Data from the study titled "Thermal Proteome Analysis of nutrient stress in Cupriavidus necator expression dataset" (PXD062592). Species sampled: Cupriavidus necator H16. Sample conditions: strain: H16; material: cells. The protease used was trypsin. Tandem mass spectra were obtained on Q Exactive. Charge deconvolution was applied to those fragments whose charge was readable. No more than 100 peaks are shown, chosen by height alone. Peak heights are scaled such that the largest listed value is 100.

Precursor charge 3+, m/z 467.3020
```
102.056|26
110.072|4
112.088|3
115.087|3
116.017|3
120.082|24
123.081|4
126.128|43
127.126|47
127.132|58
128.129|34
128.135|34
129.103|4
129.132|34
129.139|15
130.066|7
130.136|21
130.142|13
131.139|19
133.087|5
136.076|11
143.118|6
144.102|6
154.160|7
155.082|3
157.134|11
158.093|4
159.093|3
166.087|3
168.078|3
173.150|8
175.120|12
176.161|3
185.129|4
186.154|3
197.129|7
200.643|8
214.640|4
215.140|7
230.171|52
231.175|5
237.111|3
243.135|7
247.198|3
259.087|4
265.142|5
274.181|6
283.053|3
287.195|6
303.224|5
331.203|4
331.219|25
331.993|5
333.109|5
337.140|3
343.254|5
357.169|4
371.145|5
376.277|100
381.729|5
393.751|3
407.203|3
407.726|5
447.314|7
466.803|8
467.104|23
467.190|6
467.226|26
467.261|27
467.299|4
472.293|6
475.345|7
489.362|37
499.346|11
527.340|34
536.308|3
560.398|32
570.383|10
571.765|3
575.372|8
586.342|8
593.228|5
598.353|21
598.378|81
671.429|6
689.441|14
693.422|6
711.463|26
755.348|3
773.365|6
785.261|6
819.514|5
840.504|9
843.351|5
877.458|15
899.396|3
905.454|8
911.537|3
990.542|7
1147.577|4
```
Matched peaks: 376.277 y1, 489.362 y2, 560.398 y3, 689.441 y4, 331.219 b1, 527.340 b3, 598.378 b4, 711.463 b5, 840.504 b6, 911.537 b7, 671.429 y4-H2O, 303.224 a1, 499.346 a3, 570.383 a4, 157.134 int(AL-CO), 185.129 int(AL), 197.129 int(PV), 215.140 int(LE-CO), 243.135 int(LE), 102.056 imm E, 230.171 intact tag, 126.128 tag reporter, 127.126 tag reporter, 127.132 tag reporter, 128.129 tag reporter, 128.135 tag reporter, 129.132 tag reporter, 129.139 tag reporter, 130.136 tag reporter, 130.142 tag reporter, 131.139 tag reporter, 231.175 intact tag 13C
Rank 1: [TMT6plex]-TPVALEAIK[TMT6plex] (prob. 0.99)
Modified residues: a TMT 6/10/11-plex tag on the N-terminus and a TMT 6/10/11-plex tag on K9
Elemental formula: C59[13C]8H116N12[15N]2O17
Mass error: -0.7 ppm
Explained intensity: 65%
Cleavages seen: 7 of 8
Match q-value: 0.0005
Protein's organism: Cupriavidus necator
Residues the ladder does not order: P2-V3